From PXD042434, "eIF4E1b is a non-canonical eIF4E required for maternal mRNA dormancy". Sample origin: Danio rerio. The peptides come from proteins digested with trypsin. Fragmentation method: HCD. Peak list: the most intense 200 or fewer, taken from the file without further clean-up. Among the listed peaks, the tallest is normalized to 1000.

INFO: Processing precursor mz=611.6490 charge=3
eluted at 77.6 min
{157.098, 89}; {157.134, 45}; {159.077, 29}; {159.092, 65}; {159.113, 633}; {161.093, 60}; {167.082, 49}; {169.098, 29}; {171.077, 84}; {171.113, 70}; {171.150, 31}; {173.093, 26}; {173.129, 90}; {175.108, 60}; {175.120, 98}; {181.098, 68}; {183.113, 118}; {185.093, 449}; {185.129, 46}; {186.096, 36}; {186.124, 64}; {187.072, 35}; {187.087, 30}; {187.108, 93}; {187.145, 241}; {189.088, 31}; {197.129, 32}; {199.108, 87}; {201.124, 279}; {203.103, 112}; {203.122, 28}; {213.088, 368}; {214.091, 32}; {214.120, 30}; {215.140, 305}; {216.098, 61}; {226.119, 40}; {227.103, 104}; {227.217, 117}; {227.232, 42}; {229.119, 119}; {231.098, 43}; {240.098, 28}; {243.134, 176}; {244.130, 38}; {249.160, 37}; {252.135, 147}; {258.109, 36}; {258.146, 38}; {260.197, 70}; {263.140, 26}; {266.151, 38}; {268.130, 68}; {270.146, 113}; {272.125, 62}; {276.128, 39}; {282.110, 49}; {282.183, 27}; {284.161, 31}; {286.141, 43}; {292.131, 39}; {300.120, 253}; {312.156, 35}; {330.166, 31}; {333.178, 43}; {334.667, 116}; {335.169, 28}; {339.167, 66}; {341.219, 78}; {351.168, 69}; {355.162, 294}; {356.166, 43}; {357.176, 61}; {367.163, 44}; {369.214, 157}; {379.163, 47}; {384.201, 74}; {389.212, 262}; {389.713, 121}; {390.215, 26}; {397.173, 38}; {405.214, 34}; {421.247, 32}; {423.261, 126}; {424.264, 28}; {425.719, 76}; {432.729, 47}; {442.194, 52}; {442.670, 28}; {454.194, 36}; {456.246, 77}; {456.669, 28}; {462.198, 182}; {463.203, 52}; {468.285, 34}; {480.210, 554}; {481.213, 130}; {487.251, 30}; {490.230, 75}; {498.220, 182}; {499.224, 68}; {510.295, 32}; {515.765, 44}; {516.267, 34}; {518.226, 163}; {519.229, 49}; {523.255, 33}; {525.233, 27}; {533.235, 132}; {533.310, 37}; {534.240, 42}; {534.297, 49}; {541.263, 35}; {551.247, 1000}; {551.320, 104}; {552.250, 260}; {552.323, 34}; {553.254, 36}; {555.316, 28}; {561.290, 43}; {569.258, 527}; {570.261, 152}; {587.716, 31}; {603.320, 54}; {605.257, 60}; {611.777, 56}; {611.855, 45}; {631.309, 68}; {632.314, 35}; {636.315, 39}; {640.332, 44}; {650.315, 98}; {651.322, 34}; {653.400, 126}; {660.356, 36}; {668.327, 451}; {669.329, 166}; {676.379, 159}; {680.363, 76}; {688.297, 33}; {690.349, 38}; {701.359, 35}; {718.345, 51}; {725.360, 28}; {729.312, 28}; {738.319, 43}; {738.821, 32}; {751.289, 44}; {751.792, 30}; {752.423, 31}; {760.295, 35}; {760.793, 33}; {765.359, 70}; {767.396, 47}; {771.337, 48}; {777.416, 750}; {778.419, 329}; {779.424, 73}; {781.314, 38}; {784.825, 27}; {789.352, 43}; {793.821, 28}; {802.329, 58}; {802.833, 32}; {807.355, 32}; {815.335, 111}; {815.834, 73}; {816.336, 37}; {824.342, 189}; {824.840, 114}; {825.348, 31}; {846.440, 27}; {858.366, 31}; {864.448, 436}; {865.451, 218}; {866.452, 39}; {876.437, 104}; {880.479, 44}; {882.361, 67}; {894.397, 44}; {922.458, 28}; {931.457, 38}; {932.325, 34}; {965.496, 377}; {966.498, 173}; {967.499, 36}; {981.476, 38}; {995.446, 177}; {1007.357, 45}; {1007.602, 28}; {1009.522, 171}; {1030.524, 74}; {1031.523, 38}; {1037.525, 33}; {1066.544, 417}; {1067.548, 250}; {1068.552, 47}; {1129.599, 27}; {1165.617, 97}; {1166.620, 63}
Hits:
#1 (+26)-ADSPTAVVTTSPEQYIK, fairly high, 85%
Matched intensity: 62% | Bonds covered: 14 of 16 | Taxon: Danio rerio | Precursor neutral mass: 1831.925 Da
Peak assignments:
161.093 internal TS-CO
171.077 internal TS-H2O
171.113 internal AV
173.093 internal TA
173.129 internal VT-CO
175.108 internal TT-CO
181.098 internal PT-H2O
183.113 internal VT-H2O
185.093 a_2
186.096 a_2 13C
189.088 internal TS
199.108 internal PT
201.124 internal VT
203.103 internal TT
213.088 b_2
214.091 b_2 13C
227.103 internal PE
240.098 internal EQ-H2O
252.135 internal PTA-H2O
258.109 internal EQ
260.197 y_2
268.130 internal SPT-H2O
270.146 internal PTA
272.125 a_3
282.110 b_3-H2O
286.141 internal SPT
292.131 internal QY
300.120 b_3
355.162 internal PEQ
356.166 internal PEQ 13C
357.176 internal SPTA
369.214 internal PTAV
379.163 b_4-H2O
389.212 y_6^2
389.713 y_6^2 13C
390.215 y_6^2 13C2
397.173 b_4
405.214 internal QYI
423.261 y_3
424.264 y_3 13C
432.729 y_7^2
442.194 internal SPEQ
468.285 internal PTAVV
480.210 b_5-H2O
481.213 b_5-H2O 13C
498.220 b_5
499.224 b_5 13C
518.226 internal PEQY
519.229 internal PEQY 13C
533.310 y_4-H2O
534.297 y_4-NH3
541.263 a_6
551.247 b_6-H2O
551.320 y_4
552.250 b_6-H2O 13C
552.323 y_4 13C
553.254 b_6-H2O 13C2
569.258 b_6
570.261 b_6 13C
631.309 internal PEQYI
632.314 internal PEQYI 13C
640.332 a_7
650.315 b_7-H2O
651.322 b_7-H2O 13C
668.327 b_7
669.329 b_7 13C
680.363 y_5
767.396 b_8
777.416 y_6
778.419 y_6 13C
779.424 y_6 13C2
846.440 y_7-H2O
864.448 y_7
865.451 y_7 13C
866.452 y_7 13C2
965.496 y_8
966.498 y_8 13C
967.499 y_8 13C2
1066.544 y_9
1067.548 y_9 13C
1068.552 y_9 13C2
1165.617 y_10
1166.620 y_10 13C